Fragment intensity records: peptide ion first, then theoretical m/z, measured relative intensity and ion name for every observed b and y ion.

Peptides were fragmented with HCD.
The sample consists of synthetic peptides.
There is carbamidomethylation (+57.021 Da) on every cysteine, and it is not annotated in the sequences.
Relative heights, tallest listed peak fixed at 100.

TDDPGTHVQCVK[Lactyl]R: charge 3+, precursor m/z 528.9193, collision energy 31
moz 175.119, y 73, assignment y1+
moz 217.082, y 100, assignment b2+
moz 317.671, y 5, assignment y4++
moz 332.109, y 23, assignment b3+
moz 375.235, y 11, assignment y2+
moz 412.183, y 4, assignment b8++
moz 474.303, y 11, assignment y3+
moz 578.798, y 22, assignment y9++
moz 634.334, y 1, assignment y4+
moz 724.290, y 1, assignment b7+
moz 742.352, y 1, assignment y12++
moz 762.393, y 3, assignment y5+
moz 1156.589, y 2, assignment y9+

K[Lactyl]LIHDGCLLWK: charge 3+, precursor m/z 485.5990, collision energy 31
moz 147.113, y 100, assignment y1+
moz 223.642, y 4, assignment y3++
moz 280.184, y 2, assignment y4++
moz 282.679, y 32, assignment b4++
moz 314.207, y 33, assignment b2+
moz 333.192, y 90, assignment y2+
moz 340.192, y 34, assignment b5++
moz 368.703, y 5, assignment b6++
moz 388.710, y 3, assignment y6++
moz 427.292, y 19, assignment b3+
moz 446.276, y 40, assignment y3+
moz 559.360, y 22, assignment y4+
moz 564.350, y 11, assignment b4+
moz 654.842, y 2, assignment b10++
moz 679.377, y 6, assignment b5+
moz 736.399, y 9, assignment b6+
moz 776.412, y 8, assignment y6+
moz 891.439, y 1, assignment y7+
moz 896.429, y 14, assignment b7+

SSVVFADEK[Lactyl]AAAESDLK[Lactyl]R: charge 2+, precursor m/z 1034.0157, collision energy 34
moz 175.071, y 12, assignment b2+
moz 175.119, y 50, assignment y1+
moz 274.140, y 61, assignment b3+
moz 373.208, y 33, assignment b4+
moz 375.235, y 12, assignment y2+
moz 488.319, y 41, assignment y3+
moz 690.378, y 39, assignment y5+
moz 819.421, y 46, assignment y6+
moz 890.458, y 68, assignment y7+
moz 961.495, y 95, assignment y8+
moz 1032.532, y 100, assignment y9+
moz 1232.648, y 53, assignment y10+
moz 1361.691, y 42, assignment y11+
moz 1476.718, y 65, assignment y12+
moz 1547.755, y 62, assignment y13+
moz 1694.823, y 48, assignment y14+

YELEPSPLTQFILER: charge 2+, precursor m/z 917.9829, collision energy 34
moz 175.119, y 10, assignment y1+
moz 293.113, y 60, assignment b2+
moz 304.162, y 2, assignment y2+
moz 406.197, y 13, assignment b3+
moz 417.246, y 5, assignment y3+
moz 530.330, y 3, assignment y4+
moz 535.240, y 3, assignment b4+
moz 558.824, y 12, assignment y9++
moz 602.340, y 2, assignment y10++
moz 650.867, y 3, assignment y11++
moz 677.398, y 5, assignment y5+
moz 805.457, y 6, assignment y6+
moz 906.504, y 14, assignment y7+
moz 1019.588, y 4, assignment y8+
moz 1116.641, y 23, assignment y9+
moz 1203.673, y 10, assignment y10+
moz 1300.726, y 100, assignment y11+
moz 1429.769, y 8, assignment y12+
moz 1542.853, y 5, assignment y13+

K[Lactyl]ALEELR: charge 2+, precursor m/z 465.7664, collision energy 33
moz 175.119, y 58, assignment y1+
moz 272.160, y 24, assignment b2+
moz 288.203, y 33, assignment y2+
moz 365.708, y 8, assignment y6++
moz 385.245, y 13, assignment b3+
moz 417.246, y 16, assignment y3+
moz 546.288, y 32, assignment y4+
moz 659.372, y 100, assignment y5+
moz 730.409, y 90, assignment y6+

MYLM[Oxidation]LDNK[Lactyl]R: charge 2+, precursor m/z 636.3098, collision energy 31
moz 175.119, y 78, assignment y1+
moz 295.111, y 81, assignment b2+
moz 359.198, y 5, assignment y5++
moz 408.195, y 42, assignment b3+
moz 432.716, y 4, assignment y6++
moz 489.278, y 54, assignment y3+
moz 555.231, y 5, assignment b4+
moz 570.790, y 5, assignment y8++
moz 604.305, y 100, assignment y4+
moz 668.315, y 1, assignment b5+
moz 717.389, y 95, assignment y5+
moz 864.424, y 60, assignment y6+
moz 897.384, y 6, assignment b7+
moz 977.508, y 41, assignment y7+
moz 1140.572, y 8, assignment y8+

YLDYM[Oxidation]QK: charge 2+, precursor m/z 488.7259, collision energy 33
moz 147.113, y 26, assignment y1+
moz 275.171, y 16, assignment y2+
moz 277.155, y 14, assignment b2+
moz 392.182, y 8, assignment b3+
moz 422.207, y 21, assignment y3+
moz 585.270, y 24, assignment y4+
moz 700.297, y 100, assignment y5+
moz 813.381, y 37, assignment y6+

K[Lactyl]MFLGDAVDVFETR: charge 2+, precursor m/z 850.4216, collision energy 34
moz 175.119, y 17, assignment y1+
moz 276.167, y 32, assignment y2+
moz 332.164, y 53, assignment b2+
moz 405.209, y 5, assignment y3+
moz 479.232, y 73, assignment b3+
moz 552.278, y 11, assignment y4+
moz 592.316, y 4, assignment b4+
moz 651.346, y 42, assignment y5+
moz 763.366, y 3, assignment b13++
moz 766.373, y 19, assignment y6+
moz 865.441, y 13, assignment y7+
moz 936.479, y 42, assignment y8+
moz 1051.505, y 20, assignment y9+
moz 1108.527, y 100, assignment y10+
moz 1221.611, y 46, assignment y11+
moz 1368.679, y 58, assignment y12+
moz 1499.720, y 9, assignment y13+

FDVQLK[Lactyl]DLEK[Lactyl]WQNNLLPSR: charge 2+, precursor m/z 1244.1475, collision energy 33
moz 175.119, y 37, assignment y1+
moz 263.103, y 11, assignment b2+
moz 359.204, y 100, assignment y3+
moz 472.288, y 23, assignment y4+
moz 490.230, y 14, assignment b4+
moz 603.314, y 8, assignment b5+
moz 699.415, y 8, assignment y6+
moz 813.458, y 13, assignment y7+
moz 941.516, y 25, assignment y8+
moz 1127.596, y 35, assignment y9+
moz 1327.712, y 14, assignment y10+
moz 1456.754, y 21, assignment y11+
moz 1569.838, y 9, assignment y12+
moz 1684.865, y 16, assignment y13+

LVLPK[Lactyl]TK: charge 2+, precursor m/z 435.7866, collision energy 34
moz 147.113, y 19, assignment y1+
moz 213.160, y 54, assignment b2+
moz 248.160, y 6, assignment y2+
moz 273.168, y 11, assignment y4++
moz 329.710, y 4, assignment y5++
moz 448.277, y 22, assignment y3+
moz 545.329, y 100, assignment y4+
moz 658.413, y 50, assignment y5+
moz 757.482, y 7, assignment y6+

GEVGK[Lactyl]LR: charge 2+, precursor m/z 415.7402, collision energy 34
moz 175.119, y 24, assignment y1+
moz 187.071, y 29, assignment b2+
moz 273.174, y 1, assignment y4++
moz 286.140, y 1, assignment b3+
moz 288.203, y 13, assignment y2+
moz 322.708, y 1, assignment y5++
moz 343.161, y 1, assignment b4+
moz 488.319, y 9, assignment y3+
moz 545.341, y 100, assignment y4+
moz 644.409, y 57, assignment y5+

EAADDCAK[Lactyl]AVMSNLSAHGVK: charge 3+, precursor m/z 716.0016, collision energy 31
moz 147.113, y 74, assignment y1+
moz 201.087, y 95, assignment b2+
moz 246.181, y 4, assignment y2+
moz 299.669, y 1, assignment y6++
moz 303.203, y 41, assignment y3+
moz 387.151, y 3, assignment b4+
moz 413.233, y 1, assignment y8++
moz 440.262, y 33, assignment y4+
moz 456.749, y 8, assignment y9++
moz 502.703, y 2, assignment b9++
moz 511.299, y 30, assignment y5+
moz 522.269, y 27, assignment y10++
moz 571.803, y 11, assignment y11++
moz 598.331, y 52, assignment y6+
moz 607.322, y 16, assignment y12++
moz 617.758, y 2, assignment b11++
moz 707.380, y 55, assignment y13++
moz 711.415, y 27, assignment y7+
moz 742.898, y 8, assignment y14++
moz 825.458, y 46, assignment y8+
moz 880.427, y 4, assignment y16++
moz 912.490, y 84, assignment y9+
moz 1000.446, y 1, assignment b19++
moz 1004.399, y 1, assignment b9+
moz 1043.530, y 100, assignment y10+
moz 1142.599, y 72, assignment y11+
moz 1213.636, y 41, assignment y12+
moz 1321.540, y 1, assignment b12+
moz 1413.752, y 5, assignment y13+
moz 1484.789, y 3, assignment y14+